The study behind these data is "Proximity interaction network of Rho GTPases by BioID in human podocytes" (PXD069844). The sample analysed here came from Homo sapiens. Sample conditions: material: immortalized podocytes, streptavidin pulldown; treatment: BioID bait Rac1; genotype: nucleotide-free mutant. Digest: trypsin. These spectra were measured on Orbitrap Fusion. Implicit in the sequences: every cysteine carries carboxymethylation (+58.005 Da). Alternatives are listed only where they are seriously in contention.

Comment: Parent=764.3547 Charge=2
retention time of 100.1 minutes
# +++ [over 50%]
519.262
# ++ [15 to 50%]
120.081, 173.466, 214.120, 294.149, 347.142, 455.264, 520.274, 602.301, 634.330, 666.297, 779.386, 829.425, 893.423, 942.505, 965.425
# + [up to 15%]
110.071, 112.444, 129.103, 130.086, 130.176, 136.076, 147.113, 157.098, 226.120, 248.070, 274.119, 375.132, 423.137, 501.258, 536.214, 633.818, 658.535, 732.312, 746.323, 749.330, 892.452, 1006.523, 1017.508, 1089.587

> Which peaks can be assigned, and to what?
147.11 y1 +K, 294.15 y2 +M(ox), 519.26 y4 +PQ, 666.30 y5 +M(ox), 779.39 y6 +L, 893.42 y7 +N, 157.10 b2 +VG, 214.12 b3 +G, 375.13 b4 +C, 749.33 b7 +FLN, 130.09 y1-17, 455.26 y4-64, 602.30 y5-64, 829.43 y7-64, 942.51 y8-64, 1089.59 y9-64, 732.31 b7-17, 129.10 a2, 347.14 a4, 226.12 internal PQ, 423.14 internal GGCF, 120.08 imm. F

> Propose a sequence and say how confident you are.
VGGCFLNLM(ox)PQM(ox)K [very high]

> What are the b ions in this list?
b2, b3, b4 and b7.

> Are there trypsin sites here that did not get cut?
No site was missed.